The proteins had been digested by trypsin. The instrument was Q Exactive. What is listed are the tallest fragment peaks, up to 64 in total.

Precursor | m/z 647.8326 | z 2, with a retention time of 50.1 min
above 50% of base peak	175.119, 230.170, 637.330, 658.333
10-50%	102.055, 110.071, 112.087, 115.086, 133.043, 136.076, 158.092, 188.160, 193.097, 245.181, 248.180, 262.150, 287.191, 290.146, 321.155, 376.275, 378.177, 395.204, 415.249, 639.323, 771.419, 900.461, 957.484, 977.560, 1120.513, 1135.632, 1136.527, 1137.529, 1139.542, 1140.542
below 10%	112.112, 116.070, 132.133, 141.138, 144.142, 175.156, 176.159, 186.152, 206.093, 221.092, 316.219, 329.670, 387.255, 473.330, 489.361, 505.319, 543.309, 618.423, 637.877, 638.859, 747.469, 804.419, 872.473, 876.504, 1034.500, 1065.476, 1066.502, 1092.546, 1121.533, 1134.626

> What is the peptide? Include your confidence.
  (tmt)-GQQDLEGYR: 0.99

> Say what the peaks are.
m/z 102.055: imm. E
m/z 112.087: imm. R-NH3
m/z 136.076: imm. Y
m/z 158.092: y1-NH3
m/z 175.119: y1
m/z 193.097: int(GY-CO)
m/z 221.092: int(GY)
m/z 230.170: cleaved tag
m/z 287.191: b1
m/z 321.155: y2-NH3
m/z 378.177: y3-NH3
m/z 387.255: a2
m/z 395.204: y3
m/z 415.249: b2
m/z 543.309: b3
m/z 637.330: y5
m/z 639.323: precursor-NH3++
m/z 658.333: b4
m/z 771.419: b5
m/z 900.461: b6
m/z 957.484: b7